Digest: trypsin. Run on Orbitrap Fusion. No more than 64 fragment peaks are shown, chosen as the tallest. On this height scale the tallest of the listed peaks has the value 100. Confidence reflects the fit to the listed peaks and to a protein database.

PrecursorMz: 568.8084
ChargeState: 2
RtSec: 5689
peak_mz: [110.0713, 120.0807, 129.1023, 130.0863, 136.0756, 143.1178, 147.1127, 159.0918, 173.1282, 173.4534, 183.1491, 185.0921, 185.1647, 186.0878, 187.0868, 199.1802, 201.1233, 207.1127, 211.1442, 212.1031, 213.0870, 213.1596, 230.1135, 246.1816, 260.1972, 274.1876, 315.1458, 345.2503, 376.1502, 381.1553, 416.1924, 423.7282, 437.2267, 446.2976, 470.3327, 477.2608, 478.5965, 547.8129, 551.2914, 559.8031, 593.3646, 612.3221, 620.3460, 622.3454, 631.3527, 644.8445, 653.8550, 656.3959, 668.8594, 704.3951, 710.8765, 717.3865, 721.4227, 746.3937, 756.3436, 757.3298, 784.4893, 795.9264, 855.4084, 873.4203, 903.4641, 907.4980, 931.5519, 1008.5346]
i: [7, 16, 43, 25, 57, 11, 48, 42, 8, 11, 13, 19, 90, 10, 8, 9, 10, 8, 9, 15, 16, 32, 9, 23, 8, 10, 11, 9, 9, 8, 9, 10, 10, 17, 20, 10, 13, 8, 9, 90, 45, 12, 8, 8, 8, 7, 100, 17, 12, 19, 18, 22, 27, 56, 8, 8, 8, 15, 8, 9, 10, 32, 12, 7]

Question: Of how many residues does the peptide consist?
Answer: The peptide is 9 residues long.

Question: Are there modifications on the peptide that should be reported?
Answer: Nope.

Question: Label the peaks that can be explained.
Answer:
m/z 147.1127: y(1)
m/z 246.1816: y(2)
m/z 345.2503: y(3)
m/z 446.2976: y(4)
m/z 593.3646: y(5)
m/z 721.4227: y(6)
m/z 907.4980: y(7)
m/z 230.1135: b(2)
m/z 416.1924: b(3)
m/z 129.1023: y(1)-H2O
m/z 130.0863: y(1)-NH3
m/z 704.3951: y(6)-NH3
m/z 212.1031: b(2)-H2O
m/z 213.0870: b(2)-NH3
m/z 873.4203: b(7)-H2O
m/z 559.8031: parent-H2O^2
m/z 120.0807: imm. F
m/z 159.0918: imm. W

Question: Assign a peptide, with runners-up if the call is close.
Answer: QTWQFTVVK
Estimated confidence: secure, 99%

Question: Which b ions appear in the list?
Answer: b2 and b3.